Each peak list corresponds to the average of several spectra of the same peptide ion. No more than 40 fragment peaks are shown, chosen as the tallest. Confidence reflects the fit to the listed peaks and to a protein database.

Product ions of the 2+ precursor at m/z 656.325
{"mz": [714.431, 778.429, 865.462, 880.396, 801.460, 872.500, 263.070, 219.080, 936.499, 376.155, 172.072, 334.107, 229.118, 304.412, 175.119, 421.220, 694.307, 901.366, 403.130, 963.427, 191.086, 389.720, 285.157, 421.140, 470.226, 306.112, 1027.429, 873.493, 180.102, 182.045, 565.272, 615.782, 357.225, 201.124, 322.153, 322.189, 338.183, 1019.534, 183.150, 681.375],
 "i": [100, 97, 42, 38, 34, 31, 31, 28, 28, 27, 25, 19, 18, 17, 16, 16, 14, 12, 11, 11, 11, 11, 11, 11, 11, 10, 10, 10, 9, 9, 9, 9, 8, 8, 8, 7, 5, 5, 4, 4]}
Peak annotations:
175.119  y1
322.153  y2
421.220  y3
681.375  y5
778.429  y6
389.720  y6(2+)
865.462  y7
936.499  y8
229.118  b2
376.155  b3
357.225  y3-CH4SO
714.431  y6-CH4SO
801.460  y7-CH4SO
872.500  y8-CH4SO
1019.534  y9-CH4SO
470.226  b5-CH4SO
201.124  a2
306.112  internal M[Oxidation]AS
334.107  internal DM[Oxidation]A
421.140  internal DM[Oxidation]AS
873.493  y8-CH4SO M+1
Suggested sequence: IDM[Oxidation]ASPFIVM[Oxidation]R
P(correct): 0.99
Formula: C57H94N14O17S2
Monoisotopic mass: 1310.6363 Da
From protein: Glutamine--tRNA ligase (glnS, P00962)
Position in protein: 177-187

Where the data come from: Sample from Escherichia coli. Peptide fragmentation: HCD.